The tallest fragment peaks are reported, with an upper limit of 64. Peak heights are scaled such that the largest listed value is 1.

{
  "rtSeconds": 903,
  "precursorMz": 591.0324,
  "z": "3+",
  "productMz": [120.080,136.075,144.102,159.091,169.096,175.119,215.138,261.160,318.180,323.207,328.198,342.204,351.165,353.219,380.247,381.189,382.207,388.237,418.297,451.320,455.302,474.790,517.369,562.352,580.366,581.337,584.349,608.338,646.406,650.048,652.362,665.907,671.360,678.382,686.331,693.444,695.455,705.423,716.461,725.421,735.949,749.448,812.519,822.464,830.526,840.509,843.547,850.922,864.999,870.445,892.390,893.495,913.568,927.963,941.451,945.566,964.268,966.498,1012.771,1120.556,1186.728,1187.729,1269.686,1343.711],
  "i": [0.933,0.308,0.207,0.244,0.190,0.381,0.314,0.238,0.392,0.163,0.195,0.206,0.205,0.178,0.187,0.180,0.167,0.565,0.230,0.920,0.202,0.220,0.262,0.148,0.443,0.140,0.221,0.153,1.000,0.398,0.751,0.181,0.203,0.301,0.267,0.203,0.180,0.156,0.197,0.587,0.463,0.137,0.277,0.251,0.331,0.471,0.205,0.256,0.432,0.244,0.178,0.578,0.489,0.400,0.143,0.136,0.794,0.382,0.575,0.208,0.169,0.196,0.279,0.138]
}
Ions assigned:
F immonium 120.080
int(VEL) 342.204
b1 418.297
y1 451.320
b2 517.369
y2-H2O 562.352
y2 580.366
b3 646.406
y3 693.444
b5-H2O 812.519
b5 830.526
y4 840.509
b6-H2O 913.568
Proposed sequence: (+304.21)-LVELATFLEK(+304.21) [confident]
Monoisotopic mass: 1770.0788 Da
Share of listed intensity explained: 29%
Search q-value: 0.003
Protein's organism: Homo sapiens
Cleavage: one end was not made by the enzyme
Order taken from the database: L4-A5

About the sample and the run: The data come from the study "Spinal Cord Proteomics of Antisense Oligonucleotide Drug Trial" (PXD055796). The analysed material came from Homo sapiens. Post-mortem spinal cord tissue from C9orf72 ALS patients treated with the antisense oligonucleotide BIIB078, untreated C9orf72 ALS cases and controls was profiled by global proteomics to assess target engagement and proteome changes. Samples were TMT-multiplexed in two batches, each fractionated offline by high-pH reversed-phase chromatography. Sample details: run type: fraction series; material: spinal cord tissue; extract: high-pH reversed-phase peptide fraction; fraction: 25. Digested with trypsin. Which instrument and fragmentation? Orbitrap Astral and HCD.